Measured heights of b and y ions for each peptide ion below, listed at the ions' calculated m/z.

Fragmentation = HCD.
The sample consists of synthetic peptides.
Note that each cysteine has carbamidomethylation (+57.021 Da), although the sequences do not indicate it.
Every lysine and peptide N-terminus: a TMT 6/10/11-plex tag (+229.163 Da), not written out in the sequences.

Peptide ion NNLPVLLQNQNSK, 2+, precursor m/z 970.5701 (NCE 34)
344.213|0.270 b1
376.276|0.210 y1
458.256|0.890 b2
463.308|0.190 y2
571.340|1.000 b3
577.351|0.170 y3
668.393|0.060 b4
685.404|0.030 y10++
705.409|0.090 y4
767.461|0.200 b5
819.452|0.170 y5
880.545|0.170 b6
947.511|0.160 y6
993.629|0.090 b7
1060.595|0.130 y7
1121.688|0.040 b8
1173.679|0.100 y8
1235.731|0.010 b9
1272.747|0.020 y9
1369.800|0.220 y10
1482.884|0.010 y11

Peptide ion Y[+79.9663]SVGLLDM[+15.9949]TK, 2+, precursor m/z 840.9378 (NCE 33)
376.276|0.660 y1
473.200|0.510 b1
477.323|0.270 y2
560.232|0.350 b2
624.359|0.610 y3
659.300|0.430 b3
716.322|0.280 b4
739.386|0.220 y4
829.406|0.490 b5
852.470|0.190 y5
942.490|0.340 b6
965.554|0.070 y6
1022.575|0.240 y7
1057.517|1.000 b7
1121.644|0.050 y8
1204.552|0.040 b8
1208.676|0.100 y9

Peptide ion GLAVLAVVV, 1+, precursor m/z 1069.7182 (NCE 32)
400.276|0.220 b2
471.313|0.430 b3
570.381|0.670 b4
683.465|0.730 b5
754.502|1.000 b6
853.571|0.720 b7
952.639|0.190 b8

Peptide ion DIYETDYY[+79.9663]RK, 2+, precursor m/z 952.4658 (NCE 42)
345.197|1.000 b1
376.276|0.310 y1
458.281|0.250 b2
532.377|0.030 y2
577.776|0.010 y6++
621.345|0.140 b3
750.387|0.110 b4
764.832|0.010 b9++
775.406|0.010 y3
780.371|0.020 y9++
851.435|0.020 b5
938.470|0.100 y4
966.462|0.130 b6
1129.525|0.020 b7
1154.544|0.020 y6

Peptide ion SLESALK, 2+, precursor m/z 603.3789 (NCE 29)
317.202|0.450 b1
376.276|0.670 y1
430.286|0.440 b2
489.360|0.360 y2
559.329|0.950 b3
646.361|0.290 b4
647.429|1.000 y4
717.398|0.330 b5
776.472|0.350 y5
830.482|0.480 b6
889.556|0.470 y6

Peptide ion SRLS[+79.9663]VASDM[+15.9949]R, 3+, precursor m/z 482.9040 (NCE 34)
175.119|0.220 y1
237.155|0.430 b2++
293.697|0.100 b3++
317.202|0.020 b1
322.154|1.000 y2
377.197|0.110 b4++
462.249|0.270 b6++
524.213|0.130 y4
563.279|0.530 b8++
595.250|0.170 y5
694.319|0.070 y6

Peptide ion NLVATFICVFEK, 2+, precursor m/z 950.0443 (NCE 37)
344.213|0.810 b1
376.276|0.620 y1
457.297|1.000 b2
505.318|0.330 y2
556.366|0.890 b3
627.403|0.520 b4
652.387|0.490 y3
728.450|0.440 b5
751.455|0.200 y4
875.519|0.310 b6
911.486|0.440 y5
988.603|0.240 b7
1024.570|0.240 y6
1148.634|0.200 b8
1171.638|0.200 y7
1247.702|0.090 b9
1272.686|0.250 y8
1343.723|0.410 y9
1394.770|0.040 b10
1442.792|0.170 y10
1523.813|0.050 b11
1555.876|0.060 y11

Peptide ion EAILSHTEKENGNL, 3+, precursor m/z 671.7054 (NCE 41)
132.102|0.010 y1
359.213|0.260 b1
430.250|0.730 b2
440.758|0.110 b6++
491.282|0.120 b7++
543.334|1.000 b3
555.803|0.070 b8++
656.418|0.740 b4
734.432|0.050 b9++
743.450|0.740 b5
798.953|0.020 b10++
880.509|0.030 b6
903.510|0.080 y6
941.507|0.020 b13++
1032.552|0.070 y7
1110.599|0.020 b8
1133.600|0.090 y8

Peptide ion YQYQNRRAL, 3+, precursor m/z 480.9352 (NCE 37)
132.102|0.061 y1
203.139|0.041 y2
315.196|0.020 y5++
359.240|0.082 y3
379.225|0.020 y6++
393.234|0.510 b1
460.757|0.061 y7++
521.292|1.000 b2
524.786|0.082 y8++
541.783|0.041 b6++
684.355|0.224 b3
812.414|0.041 b4
926.457|0.020 b5

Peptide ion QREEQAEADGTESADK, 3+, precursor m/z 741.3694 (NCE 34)
257.669|0.020 b2++
281.674|0.010 y3++
322.190|0.040 b3++
358.229|0.010 b1
376.276|0.440 y1
386.711|0.100 b4++
440.235|0.010 y6++
450.740|0.070 b5++
486.259|0.060 b6++
491.303|0.260 y2
514.330|0.010 b2
550.780|0.360 b7++
562.340|0.230 y3
586.299|0.130 b8++
643.812|1.000 b9++
649.372|0.450 y4
672.323|0.140 b10++
722.847|0.170 b11++
772.415|0.020 b4
778.414|0.220 y5
787.368|0.210 b12++
830.884|0.070 b13++
866.403|0.040 b14++
879.462|0.050 y6
900.474|0.020 b5
923.916|0.090 b15++
932.940|0.010 y15++
936.484|0.280 y7
971.511|0.020 b6
1051.510|0.050 y8
1100.553|0.030 b7
1122.548|0.040 y9
1171.590|0.010 b8
1286.617|0.020 b9
1343.639|0.020 b10

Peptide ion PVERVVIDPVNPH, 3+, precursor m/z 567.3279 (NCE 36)
156.077|0.240 y1
253.130|0.260 y2
356.221|0.040 b4++
367.172|0.020 y3
405.755|0.020 b5++
426.291|0.020 b2
455.290|0.050 b6++
511.832|0.050 b7++
555.334|0.020 b3
563.294|0.050 y5
569.345|1.000 b8++
617.871|0.230 b9++
667.406|0.160 b10++
711.435|0.010 b4
724.427|0.230 b11++
1137.683|0.030 b8

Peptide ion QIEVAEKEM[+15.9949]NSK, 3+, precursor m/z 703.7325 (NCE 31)
358.229|1.000 b1
600.355|0.500 b3
605.847|0.500 y6++
693.406|1.000 b8++
819.942|0.500 y10++
876.484|1.000 y11++
899.504|0.500 b6